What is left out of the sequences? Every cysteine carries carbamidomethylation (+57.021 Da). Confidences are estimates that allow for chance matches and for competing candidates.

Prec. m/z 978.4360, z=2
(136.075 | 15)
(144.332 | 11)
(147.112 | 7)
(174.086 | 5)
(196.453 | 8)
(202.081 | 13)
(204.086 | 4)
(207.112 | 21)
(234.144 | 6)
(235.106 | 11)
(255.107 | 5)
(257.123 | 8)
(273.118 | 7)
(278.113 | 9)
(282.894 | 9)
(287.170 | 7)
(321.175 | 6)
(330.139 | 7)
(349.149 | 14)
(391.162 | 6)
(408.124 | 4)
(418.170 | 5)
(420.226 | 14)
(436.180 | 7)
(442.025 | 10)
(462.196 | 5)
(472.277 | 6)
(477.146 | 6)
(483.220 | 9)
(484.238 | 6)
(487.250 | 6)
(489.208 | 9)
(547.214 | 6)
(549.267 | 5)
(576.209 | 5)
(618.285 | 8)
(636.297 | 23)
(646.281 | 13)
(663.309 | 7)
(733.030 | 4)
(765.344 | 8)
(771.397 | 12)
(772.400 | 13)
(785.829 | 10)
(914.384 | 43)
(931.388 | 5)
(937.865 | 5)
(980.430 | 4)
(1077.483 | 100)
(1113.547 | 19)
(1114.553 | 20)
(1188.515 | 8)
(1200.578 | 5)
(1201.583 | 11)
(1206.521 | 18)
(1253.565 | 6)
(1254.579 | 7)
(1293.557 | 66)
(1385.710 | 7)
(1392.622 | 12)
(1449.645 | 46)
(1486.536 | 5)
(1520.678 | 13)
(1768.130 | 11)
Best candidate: AYNSAGVSEPSQESECIK
Confidence: confident, 99%
Lower-ranked matches: -
Modifications: only the fixed ones; Monoisotopic mass: 1954.8578 Da; Backbone bonds with an ion: 14 of 17; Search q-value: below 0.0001; Protein match: Myosin light chain kinase, smooth muscle-like (LOC115571345, A0A671YL83); Protein positions: 407-424; Species: Sparus aurata; Observed mass: 1954.857 Da; Residues whose order the peaks leave open: A1-Y2, S11-Q12, C16-I17
Peak assignments:
136.08	imm. Y
147.11	y1
174.09	NS-CO internal
202.08	NS internal
207.11	a2
235.11	b2
255.11	NSA-H2O internal
273.12	NSA internal
278.11	YN internal
330.14	NSAG internal
349.15	b3
418.17	b4-H2O
420.23	y3
436.18	b4
489.21	b5-H2O
547.21	b6-NH3
549.27	y4
618.29	y5-H2O
636.30	y5
646.28	b7-NH3
663.31	b7
765.34	y6
980.43	y8
1077.48	y9
1188.52	y10-H2O
1206.52	y10
1293.56	y11
1392.62	y12
1449.65	y13
1520.68	y14

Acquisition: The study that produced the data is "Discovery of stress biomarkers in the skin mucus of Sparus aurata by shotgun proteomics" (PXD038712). Sample organism: Sparus aurata. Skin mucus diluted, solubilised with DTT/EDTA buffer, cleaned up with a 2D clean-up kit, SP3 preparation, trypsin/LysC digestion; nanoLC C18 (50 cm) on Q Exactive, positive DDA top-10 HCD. Conditions of this sample: material: skin mucus; treatment: hypoxia. The protease here was trypsin. Mass spectrometer: Q Exactive.